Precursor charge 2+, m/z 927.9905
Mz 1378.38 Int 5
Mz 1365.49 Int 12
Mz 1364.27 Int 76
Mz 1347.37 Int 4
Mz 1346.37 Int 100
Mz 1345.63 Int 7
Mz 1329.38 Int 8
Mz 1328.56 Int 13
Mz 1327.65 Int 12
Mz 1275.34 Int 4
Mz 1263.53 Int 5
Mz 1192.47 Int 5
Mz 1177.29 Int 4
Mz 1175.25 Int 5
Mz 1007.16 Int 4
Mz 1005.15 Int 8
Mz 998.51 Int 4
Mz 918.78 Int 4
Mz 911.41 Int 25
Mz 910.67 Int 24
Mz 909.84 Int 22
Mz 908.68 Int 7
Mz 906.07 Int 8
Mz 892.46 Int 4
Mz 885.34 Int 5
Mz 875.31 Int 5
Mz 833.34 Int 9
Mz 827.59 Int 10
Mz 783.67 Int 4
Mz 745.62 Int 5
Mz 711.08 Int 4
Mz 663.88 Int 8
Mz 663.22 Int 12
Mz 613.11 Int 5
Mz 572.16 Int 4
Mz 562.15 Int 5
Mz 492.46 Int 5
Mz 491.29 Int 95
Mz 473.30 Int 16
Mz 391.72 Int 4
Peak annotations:
- 491.29: y5
- 562.15: y6 +A
- 663.22: y7 +T
- 833.34: y9 +GL
- 1327.65: y13
- 1192.47: b11
- 918.78: precursor-H2O²⁺
- 492.46: y5+i
Peptide matches:
1) ENNAVYAFLGLTAPPGSK(+6) [75%]
Observed mass: 1853.966 Da

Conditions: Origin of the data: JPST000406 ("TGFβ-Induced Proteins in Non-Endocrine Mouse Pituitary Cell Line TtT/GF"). Sampled organism(s): Mus musculus. The sample: strain: TtT/GF; material: cultured cells; silac mix: vehicle (light) and SB431542 TGFβ receptor I inhibitor (heavy); fraction: fraction 10. The peptides result from digestion with trypsin. Spectra from LTQ Orbitrap. Expect fragment mass errors of up to 0.5 m/z.